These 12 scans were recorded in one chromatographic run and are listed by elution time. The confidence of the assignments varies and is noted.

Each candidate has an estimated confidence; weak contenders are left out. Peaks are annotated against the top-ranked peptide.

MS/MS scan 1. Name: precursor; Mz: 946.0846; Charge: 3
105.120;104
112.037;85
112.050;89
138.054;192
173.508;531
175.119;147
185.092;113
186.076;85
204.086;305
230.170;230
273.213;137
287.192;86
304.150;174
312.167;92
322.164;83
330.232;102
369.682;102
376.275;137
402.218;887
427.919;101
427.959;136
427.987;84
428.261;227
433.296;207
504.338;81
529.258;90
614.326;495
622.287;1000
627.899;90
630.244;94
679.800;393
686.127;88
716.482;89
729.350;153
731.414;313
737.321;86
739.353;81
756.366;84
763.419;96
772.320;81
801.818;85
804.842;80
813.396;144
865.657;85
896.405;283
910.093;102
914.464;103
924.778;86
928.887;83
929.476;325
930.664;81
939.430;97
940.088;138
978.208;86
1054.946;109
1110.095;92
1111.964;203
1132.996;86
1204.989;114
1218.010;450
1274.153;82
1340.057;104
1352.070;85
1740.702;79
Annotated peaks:
m/z 175.12: y1 +R
m/z 428.26: y4 +VGP
m/z 614.33: y6 +GE
m/z 729.35: y7 +D
m/z 529.26: y10^2 +RGD
m/z 622.29: y12^2 +GE
m/z 679.80: y13^2 +D
m/z 737.32: y14^2 +D
m/z 1133.00: y23^2
m/z 1218.01: y25^2 +P[+15.9949]G
m/z 287.19: b1 +[+229.1629]-G
m/z 402.22: b2 +D
m/z 756.37: b6
m/z 813.40: b7 +G
m/z 1111.96: b21^2
m/z 1204.99: b23^2 +GE
m/z 312.17: y3-NH3
m/z 940.09: p-H2O^3
m/z 185.09: internal PS
m/z 230.17: tag ion
Peptide call: [+229.1629]-GDP[+15.9949]GPSGP[+15.9949]P[+15.9949]GPP[+15.9949]GDDGERGDDGEVGPR
Match confidence: 35%
Other contenders: [+229.1629]-GDP[+15.9949]GPSGPP[+15.9949]GP[+15.9949]P[+15.9949]GDDGERGDDGEVGPR (35%)
Localization is not certain.
Neutral mass: 2835.232 Da

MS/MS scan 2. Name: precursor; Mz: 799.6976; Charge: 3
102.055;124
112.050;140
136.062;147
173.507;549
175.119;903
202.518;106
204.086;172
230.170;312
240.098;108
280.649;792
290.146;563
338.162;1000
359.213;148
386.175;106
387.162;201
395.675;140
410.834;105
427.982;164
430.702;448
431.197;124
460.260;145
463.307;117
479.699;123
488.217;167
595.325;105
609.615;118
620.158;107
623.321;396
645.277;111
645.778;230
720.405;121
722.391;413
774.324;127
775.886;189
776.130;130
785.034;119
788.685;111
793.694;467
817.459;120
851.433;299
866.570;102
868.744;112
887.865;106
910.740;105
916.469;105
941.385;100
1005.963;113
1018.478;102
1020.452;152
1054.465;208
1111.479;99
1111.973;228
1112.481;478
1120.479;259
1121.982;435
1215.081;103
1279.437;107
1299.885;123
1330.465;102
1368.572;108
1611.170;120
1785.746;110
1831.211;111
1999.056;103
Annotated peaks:
m/z 175.12: y1 +R
m/z 290.15: y2 +D
m/z 280.65: y4^2 +RN
m/z 338.16: y5^2 +D
m/z 395.68: y6^2 +N[+0.9840]
m/z 431.20: y7^2 +A
m/z 488.22: y8^2 +N
m/z 645.28: y11^2 +QGE
m/z 359.21: b1 +[+229.1629]-E
m/z 460.26: b2 +T
m/z 623.32: b3 +Y
m/z 722.39: b4 +V
m/z 851.43: b5 +E
m/z 1054.47: b16^2
m/z 386.18: y3-H2O
m/z 387.16: y3-NH3
m/z 479.70: y8-NH3^2
m/z 595.33: a3
m/z 793.69: p-H2O^3
m/z 102.06: immonium E
m/z 230.17: tag ion
Peptide call: [+229.1629]-ETYVEQEQGENAN[+0.9840]DRNDR
Match confidence: 80%
Other contenders: [+229.1629]-ETYVEQEQGEN[+0.9840]ANDRNDR (15%)
Localization is not certain.
Neutral mass: 2396.071 Da

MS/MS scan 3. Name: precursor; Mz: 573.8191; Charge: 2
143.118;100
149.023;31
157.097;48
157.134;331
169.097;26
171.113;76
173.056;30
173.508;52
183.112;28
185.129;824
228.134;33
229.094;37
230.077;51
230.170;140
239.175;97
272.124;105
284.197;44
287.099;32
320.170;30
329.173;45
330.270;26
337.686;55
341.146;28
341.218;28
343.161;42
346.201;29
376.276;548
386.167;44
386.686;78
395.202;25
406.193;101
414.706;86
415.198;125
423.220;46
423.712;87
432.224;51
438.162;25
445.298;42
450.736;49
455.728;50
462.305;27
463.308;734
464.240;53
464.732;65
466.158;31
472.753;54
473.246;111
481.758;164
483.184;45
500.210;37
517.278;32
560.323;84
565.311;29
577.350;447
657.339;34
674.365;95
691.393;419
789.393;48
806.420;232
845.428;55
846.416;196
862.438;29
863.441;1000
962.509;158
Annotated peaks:
m/z 376.28: y1 +K[+229.1629]
m/z 463.31: y2 +S
m/z 577.35: y3 +N
m/z 691.39: y4 +N
m/z 346.20: y4^2
m/z 806.42: y5 +D
m/z 863.44: y6 +G
m/z 432.22: y6^2
m/z 962.51: y7 +V
m/z 481.76: y7^2
m/z 517.28: y8^2 +A
m/z 185.13: b2 +LA
m/z 284.20: b3 +V
m/z 341.22: b4 +G
m/z 445.30: y2-H2O
m/z 560.32: y3-NH3
m/z 674.37: y4-NH3
m/z 337.69: y4-NH3^2
m/z 789.39: y5-NH3
m/z 395.20: y5-NH3^2
m/z 845.43: y6-H2O
m/z 846.42: y6-NH3
m/z 423.22: y6-H2O^2
m/z 423.71: y6-NH3^2
m/z 472.75: y7-H2O^2
m/z 473.25: y7-NH3^2
m/z 157.13: a2
m/z 565.31: p-NH3^2
m/z 143.12: internal AV-CO
m/z 157.10: internal VG
m/z 171.11: internal AV
m/z 173.06: internal GD
m/z 228.13: internal AVG
m/z 229.09: internal NN
m/z 230.08: internal DN
m/z 272.12: internal VGD
m/z 287.10: internal GDN
m/z 343.16: internal AVGD
m/z 386.17: internal VGDN
m/z 230.17: tag ion
Peptide call: LAVGDNNSK[+229.1629]
Match confidence: 99%
Explained intensity: 85%
Neutral mass: 1145.624 Da

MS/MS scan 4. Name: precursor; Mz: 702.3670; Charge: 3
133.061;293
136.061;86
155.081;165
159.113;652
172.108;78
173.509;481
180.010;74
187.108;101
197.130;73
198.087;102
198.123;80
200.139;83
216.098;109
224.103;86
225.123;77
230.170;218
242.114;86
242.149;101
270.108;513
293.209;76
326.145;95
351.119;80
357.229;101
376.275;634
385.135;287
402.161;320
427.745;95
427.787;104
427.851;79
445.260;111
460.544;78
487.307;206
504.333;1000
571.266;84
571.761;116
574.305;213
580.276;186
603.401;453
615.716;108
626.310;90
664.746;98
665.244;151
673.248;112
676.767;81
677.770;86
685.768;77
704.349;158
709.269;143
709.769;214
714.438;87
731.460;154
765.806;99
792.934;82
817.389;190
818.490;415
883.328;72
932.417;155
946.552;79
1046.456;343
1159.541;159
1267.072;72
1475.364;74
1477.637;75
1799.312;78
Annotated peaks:
m/z 376.28: y1 +K[+229.1629]
m/z 504.33: y2 +Q
m/z 603.40: y3 +V
m/z 731.46: y4 +Q
m/z 818.49: y5 +S
m/z 946.55: y6 +Q
m/z 445.26: b2 +[+229.1629]-QS
m/z 574.31: b3 +E
m/z 817.39: b5 +EN
m/z 932.42: b6 +N[+0.9840]
m/z 1046.46: b7 +N
m/z 1159.54: b8 +L
m/z 487.31: y2-NH3
m/z 714.44: y4-NH3
m/z 230.17: tag ion
Peptide call: [+229.1629]-QSEENN[+0.9840]NLQSQVQK[+229.1629]
Match confidence: 95%
Explained intensity: 39%
Neutral mass: 2104.079 Da

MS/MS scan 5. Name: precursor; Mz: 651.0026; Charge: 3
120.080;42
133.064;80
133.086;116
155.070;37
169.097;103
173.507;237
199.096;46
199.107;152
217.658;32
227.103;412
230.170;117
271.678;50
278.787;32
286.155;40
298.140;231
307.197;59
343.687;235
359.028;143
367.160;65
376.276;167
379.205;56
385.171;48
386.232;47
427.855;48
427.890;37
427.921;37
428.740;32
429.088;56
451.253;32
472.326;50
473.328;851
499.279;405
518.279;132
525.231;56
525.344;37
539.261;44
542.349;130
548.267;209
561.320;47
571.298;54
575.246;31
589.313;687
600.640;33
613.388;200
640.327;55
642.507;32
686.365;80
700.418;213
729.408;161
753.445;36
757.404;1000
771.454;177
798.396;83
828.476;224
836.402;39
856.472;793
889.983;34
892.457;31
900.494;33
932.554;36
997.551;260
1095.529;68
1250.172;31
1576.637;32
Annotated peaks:
m/z 376.28: y1 +K[+229.1629]
m/z 473.33: y2 +P
m/z 640.33: y3 +S[+79.9663]
m/z 798.40: y5 +SA
m/z 1095.53: y8 +PEA
m/z 548.27: y8^2
m/z 518.28: b4
m/z 589.31: b5 +A
m/z 686.37: b6 +P
m/z 757.40: b7 +A
m/z 856.47: b8 +V
m/z 542.35: y3-H3PO4
m/z 271.68: y3-H3PO4^2
m/z 613.39: y4-H3PO4
m/z 307.20: y4-H3PO4^2
m/z 700.42: y5-H3PO4
m/z 771.45: y6-H3PO4
m/z 386.23: y6-H3PO4^2
m/z 900.49: y7-H3PO4
m/z 997.55: y8-H3PO4
m/z 499.28: y8-H3PO4^2
m/z 539.26: y8-H2O^2
m/z 571.30: b5-H2O
m/z 561.32: a5
m/z 729.41: a7
m/z 828.48: a8
m/z 169.10: internal AP
m/z 199.11: internal PE-CO
m/z 227.10: internal PE
m/z 298.14: internal PEA
m/z 385.17: internal PEAS
m/z 230.17: tag ion
Peptide call: [+229.1629]-GSGSAPAVPEASAS[+79.9663]PK[+229.1629]
Match confidence: 99%
Explained intensity: 79%
Neutral mass: 1949.986 Da
Cleavage: one end was not made by the enzyme

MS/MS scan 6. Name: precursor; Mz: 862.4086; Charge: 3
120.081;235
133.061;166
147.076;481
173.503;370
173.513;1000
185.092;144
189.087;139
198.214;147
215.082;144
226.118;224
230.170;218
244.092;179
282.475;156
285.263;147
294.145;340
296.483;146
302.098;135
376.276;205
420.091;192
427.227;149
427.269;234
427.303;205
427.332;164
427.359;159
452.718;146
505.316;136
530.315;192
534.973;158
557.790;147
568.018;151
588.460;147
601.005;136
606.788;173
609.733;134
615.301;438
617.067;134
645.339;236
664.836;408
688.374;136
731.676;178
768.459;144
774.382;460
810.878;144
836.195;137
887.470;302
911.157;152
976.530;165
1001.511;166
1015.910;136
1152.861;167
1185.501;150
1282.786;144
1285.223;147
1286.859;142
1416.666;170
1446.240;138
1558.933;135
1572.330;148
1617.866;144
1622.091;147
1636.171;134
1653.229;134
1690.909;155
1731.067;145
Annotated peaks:
m/z 147.08: y1 +Q
m/z 294.15: y2 +F
m/z 530.32: b3 +[+229.1629]-NSV
m/z 645.34: b4 +D
m/z 774.38: b5 +E
m/z 887.47: b6 +L
m/z 1001.51: b7 +N
m/z 120.08: immonium F
m/z 230.17: tag ion
Peptide call: [+229.1629]-NSVDELNNNVEAVSQTSSSSFQ
Match confidence: 90%
Explained intensity: 21%
Neutral mass: 2584.204 Da
Cleavage: one end was not made by the enzyme

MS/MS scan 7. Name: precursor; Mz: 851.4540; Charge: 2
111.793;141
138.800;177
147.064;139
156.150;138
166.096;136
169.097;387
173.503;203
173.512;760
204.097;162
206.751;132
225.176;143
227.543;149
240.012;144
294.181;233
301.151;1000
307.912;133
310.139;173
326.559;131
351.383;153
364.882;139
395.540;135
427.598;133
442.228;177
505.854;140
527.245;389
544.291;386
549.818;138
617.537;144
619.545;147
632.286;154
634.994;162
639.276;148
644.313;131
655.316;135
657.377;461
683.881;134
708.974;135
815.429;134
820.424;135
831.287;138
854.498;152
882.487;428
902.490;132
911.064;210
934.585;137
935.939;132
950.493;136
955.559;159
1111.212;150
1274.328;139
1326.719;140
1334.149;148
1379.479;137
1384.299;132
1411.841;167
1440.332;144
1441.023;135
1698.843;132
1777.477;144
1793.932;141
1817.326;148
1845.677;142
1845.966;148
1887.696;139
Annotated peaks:
m/z 204.10: y2 +AN
m/z 301.15: y3 +P
m/z 527.25: y5 +PE
m/z 820.42: y8 +PPV
m/z 544.29: b3 +[+229.1629]-ANE
m/z 657.38: b4 +L
m/z 882.49: b6 +PQ
m/z 854.50: a6
m/z 294.18: internal PPV
Peptide call: [+229.1629]-ANELPQPPVPEPAN
Match confidence: 60%
Neutral mass: 1700.893 Da

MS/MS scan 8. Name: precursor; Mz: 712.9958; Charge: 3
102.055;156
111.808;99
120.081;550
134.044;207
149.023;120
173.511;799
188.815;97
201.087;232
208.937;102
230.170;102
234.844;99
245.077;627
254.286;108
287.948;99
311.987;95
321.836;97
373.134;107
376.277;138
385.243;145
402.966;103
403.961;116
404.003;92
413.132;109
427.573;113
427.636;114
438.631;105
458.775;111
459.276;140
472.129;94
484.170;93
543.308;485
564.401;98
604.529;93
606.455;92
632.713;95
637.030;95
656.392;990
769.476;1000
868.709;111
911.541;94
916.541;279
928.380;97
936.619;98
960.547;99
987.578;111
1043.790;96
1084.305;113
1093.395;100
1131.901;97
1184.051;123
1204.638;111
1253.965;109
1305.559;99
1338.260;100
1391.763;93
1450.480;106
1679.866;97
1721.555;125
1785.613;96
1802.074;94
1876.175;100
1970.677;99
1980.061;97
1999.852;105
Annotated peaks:
m/z 134.04: y1 +D
m/z 543.31: b3 +[+229.1629]-QNA
m/z 656.39: b4 +L
m/z 769.48: b5 +L
m/z 916.54: b6 +F
m/z 987.58: b7 +A
m/z 245.08: y2-H2O
m/z 373.13: y4-H2O
m/z 102.06: immonium E
m/z 120.08: immonium F
m/z 230.17: tag ion
Peptide call: [+229.1629]-QNALLFAEEEDGEAGAED
Match confidence: 90%
Explained intensity: 42%
Neutral mass: 2135.966 Da
Cleavage: one end was not made by the enzyme

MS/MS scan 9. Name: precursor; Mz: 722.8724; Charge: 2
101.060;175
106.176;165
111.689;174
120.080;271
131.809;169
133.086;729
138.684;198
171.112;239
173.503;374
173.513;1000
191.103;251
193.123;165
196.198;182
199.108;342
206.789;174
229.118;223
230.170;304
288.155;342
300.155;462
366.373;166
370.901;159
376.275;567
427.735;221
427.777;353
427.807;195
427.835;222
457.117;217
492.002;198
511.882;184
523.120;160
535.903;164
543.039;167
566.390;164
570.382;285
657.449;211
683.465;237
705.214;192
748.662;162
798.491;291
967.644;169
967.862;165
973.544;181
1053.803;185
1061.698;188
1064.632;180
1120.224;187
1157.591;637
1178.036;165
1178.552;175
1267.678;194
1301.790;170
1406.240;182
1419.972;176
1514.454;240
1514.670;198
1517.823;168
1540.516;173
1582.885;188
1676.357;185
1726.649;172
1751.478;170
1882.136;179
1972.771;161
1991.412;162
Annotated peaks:
m/z 191.10: y2 +TA
m/z 288.16: y3 +P
m/z 570.38: b4
m/z 683.47: b5 +I
m/z 798.49: b6 +D
m/z 1157.59: b9 +EDD
m/z 230.17: tag ion
Peptide call: [+229.1629]-LGLGIDEDDPTA
Match confidence: 65%
Neutral mass: 1443.730 Da

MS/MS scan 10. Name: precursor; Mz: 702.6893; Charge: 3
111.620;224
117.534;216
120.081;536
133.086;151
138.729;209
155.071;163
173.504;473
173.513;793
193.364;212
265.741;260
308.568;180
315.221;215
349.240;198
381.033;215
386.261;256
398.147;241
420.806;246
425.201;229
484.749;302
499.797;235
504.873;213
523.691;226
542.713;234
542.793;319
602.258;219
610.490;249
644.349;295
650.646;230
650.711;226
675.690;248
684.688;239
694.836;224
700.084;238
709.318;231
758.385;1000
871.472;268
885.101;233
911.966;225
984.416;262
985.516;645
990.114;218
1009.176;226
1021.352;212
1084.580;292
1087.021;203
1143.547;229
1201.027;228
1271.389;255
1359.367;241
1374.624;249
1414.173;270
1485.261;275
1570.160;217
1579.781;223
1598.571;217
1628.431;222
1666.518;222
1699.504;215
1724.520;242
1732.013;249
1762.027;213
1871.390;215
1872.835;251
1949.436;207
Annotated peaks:
m/z 644.35: b4
m/z 758.39: b5 +N
m/z 871.47: b6 +I
m/z 985.52: b7 +N
m/z 1084.58: b8 +V
m/z 120.08: immonium F
Peptide call: [+229.1629]-LGEDNINVVEGNEQFIS
Match confidence: 75%
Neutral mass: 2105.046 Da

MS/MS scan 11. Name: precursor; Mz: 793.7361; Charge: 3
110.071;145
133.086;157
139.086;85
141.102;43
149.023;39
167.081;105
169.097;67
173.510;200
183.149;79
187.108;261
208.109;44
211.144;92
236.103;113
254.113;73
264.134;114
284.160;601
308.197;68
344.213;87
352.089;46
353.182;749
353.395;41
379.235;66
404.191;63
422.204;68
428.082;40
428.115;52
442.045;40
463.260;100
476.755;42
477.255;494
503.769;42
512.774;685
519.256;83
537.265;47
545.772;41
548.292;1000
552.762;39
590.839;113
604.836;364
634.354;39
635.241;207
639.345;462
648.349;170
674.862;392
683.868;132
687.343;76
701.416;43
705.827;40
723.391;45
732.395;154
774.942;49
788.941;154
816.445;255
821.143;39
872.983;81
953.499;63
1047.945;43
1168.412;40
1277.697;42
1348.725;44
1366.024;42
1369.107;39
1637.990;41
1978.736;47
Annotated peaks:
m/z 187.11: y2 +PA
m/z 284.16: y3 +P
m/z 635.24: y6 +PSS[+79.9663]
m/z 344.21: b1 +[+229.1629]-N
m/z 701.42: b4 +PLF
m/z 816.45: b5 +D
m/z 953.50: b6 +H
m/z 477.26: b6^2
m/z 512.77: b7^2 +A
m/z 548.29: b8^2 +A
m/z 604.84: b9^2 +L
m/z 648.35: b10^2 +S
m/z 683.87: b11^2 +A
m/z 732.40: b12^2 +P
m/z 788.94: b13^2 +L
m/z 872.98: b15^2 +PA
m/z 169.10: y2-H2O
m/z 353.18: y4-H3PO4
m/z 537.27: y6-H3PO4
m/z 503.77: b7-H2O^2
m/z 639.35: b10-H2O^2
m/z 1348.73: b11-H2O
m/z 674.86: b11-H2O^2
m/z 723.39: b12-H2O^2
m/z 183.15: internal PL-CO
m/z 211.14: internal PL
m/z 308.20: internal PLP
m/z 352.09: internal PSS[+79.9663]
m/z 379.24: internal APLP
m/z 110.07: immonium H
Peptide call: [+229.1629]-NPLFDHAALSAPLPAPSS[+79.9663]PPA
Match confidence: 95%
Explained intensity: 76%
Neutral mass: 2378.186 Da
Cleavage: one end was not made by the enzyme

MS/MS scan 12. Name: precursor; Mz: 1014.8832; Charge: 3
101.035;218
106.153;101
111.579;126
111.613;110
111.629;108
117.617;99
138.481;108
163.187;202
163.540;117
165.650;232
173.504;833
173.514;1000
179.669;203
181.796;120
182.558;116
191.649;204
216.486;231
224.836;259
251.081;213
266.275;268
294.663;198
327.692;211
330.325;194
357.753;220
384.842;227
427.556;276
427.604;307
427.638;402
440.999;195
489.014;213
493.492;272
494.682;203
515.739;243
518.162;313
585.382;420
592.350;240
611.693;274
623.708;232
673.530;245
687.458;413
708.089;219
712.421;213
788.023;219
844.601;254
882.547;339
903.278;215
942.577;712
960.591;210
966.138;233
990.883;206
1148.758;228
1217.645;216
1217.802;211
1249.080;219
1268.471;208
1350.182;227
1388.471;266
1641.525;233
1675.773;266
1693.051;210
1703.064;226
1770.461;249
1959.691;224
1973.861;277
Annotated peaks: none
Peptide call: not identified
Neutral mass: 3041.628 Da

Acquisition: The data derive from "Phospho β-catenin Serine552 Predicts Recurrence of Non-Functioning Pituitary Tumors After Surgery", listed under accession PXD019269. The sample is from Homo sapiens. The sample: material: pituitary tumour tissue; clinical group: non-functioning pituitary tumour; extract: TiO2 phosphopeptide enrichment; tmt channels: non-invasive/non-recurrent (126), invasive (127, 129), recurrent (130); fraction: bRPLC fraction 10. The proteins had been digested by trypsin. Spectra were acquired by HCD fragmentation; the instrument was LTQ Orbitrap.